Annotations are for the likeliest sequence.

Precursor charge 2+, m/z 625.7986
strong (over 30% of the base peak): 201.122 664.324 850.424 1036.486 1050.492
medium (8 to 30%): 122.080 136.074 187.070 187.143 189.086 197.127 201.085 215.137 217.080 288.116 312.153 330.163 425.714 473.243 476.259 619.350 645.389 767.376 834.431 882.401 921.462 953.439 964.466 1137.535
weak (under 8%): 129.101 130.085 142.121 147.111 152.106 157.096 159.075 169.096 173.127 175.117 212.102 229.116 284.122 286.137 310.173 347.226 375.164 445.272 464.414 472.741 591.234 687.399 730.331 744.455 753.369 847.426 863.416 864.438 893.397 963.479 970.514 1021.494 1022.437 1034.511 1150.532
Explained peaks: 129.10: y1-H2O, 130.09: y1-NH3, 147.11: y1, 189.09: a2, 201.12: y2-NH3, 217.08: b2, 288.12: b3, 445.27: y4, 687.40: y6, 834.43: y7, 963.48: y8, 970.51: y9-CH4SO, 1034.51: y9
Suggested sequence: SEAEM(ox)LENIAK, 0.99
Elemental formula: C51H87N13O21S
Monoisotopic mass: 1249.5860 Da
Precursor error: -2.7 ppm
Backbone bonds with an ion: 6 of 10
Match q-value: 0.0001
Residues whose order the peaks leave open: S1-E2, L6-E7, N8-A10

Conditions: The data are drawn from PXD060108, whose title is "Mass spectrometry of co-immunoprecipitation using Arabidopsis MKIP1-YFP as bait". Source species: Arabidopsis thaliana. Sample details: strain: Col-0; extract: anti-YFP co-immunoprecipitate. Digestion was done with trypsin. Instrument used: Q Exactive. Note that fragments of known charge are reported as if singly charged.